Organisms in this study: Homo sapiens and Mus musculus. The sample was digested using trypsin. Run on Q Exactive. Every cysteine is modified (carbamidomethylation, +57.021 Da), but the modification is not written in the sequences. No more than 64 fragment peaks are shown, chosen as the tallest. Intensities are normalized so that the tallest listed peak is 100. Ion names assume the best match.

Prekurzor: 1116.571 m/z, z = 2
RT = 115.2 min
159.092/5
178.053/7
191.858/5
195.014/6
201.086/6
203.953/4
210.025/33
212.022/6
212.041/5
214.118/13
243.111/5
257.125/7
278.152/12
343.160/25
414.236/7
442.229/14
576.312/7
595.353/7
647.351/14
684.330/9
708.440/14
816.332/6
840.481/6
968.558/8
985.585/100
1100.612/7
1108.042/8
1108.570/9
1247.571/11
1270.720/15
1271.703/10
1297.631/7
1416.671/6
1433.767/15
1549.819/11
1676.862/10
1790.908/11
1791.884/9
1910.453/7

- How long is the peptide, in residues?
  Residue count: 21.

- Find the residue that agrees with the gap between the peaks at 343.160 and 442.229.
  The interval measures 99.069 and matches valine (V), residue mass 99.068.

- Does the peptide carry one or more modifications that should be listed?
  No, none.

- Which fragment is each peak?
  m/z 278.152: y_2
m/z 576.312: y_5
m/z 647.351: y_6
m/z 985.585: y_9
m/z 1100.612: y_10
m/z 1270.720: y_12
m/z 1433.767: y_13
m/z 1676.862: y_15
m/z 1790.908: y_16
m/z 214.118: b_3
m/z 343.160: b_4
m/z 442.229: b_5
m/z 684.330: b_7
m/z 968.558: y_9-NH3
m/z 414.236: a_5
m/z 201.086: internal AE
m/z 257.125: internal ANA
m/z 595.353: internal PKIANA

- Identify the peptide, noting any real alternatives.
  AAAEVNQDYGLDPKIANAIMK (confidence 0.99)

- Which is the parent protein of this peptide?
  Fumarate hydratase, mitochondrial (FH, P07954, Homo sapiens), residues 102 to 122.

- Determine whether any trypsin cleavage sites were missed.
  1 found, after K14.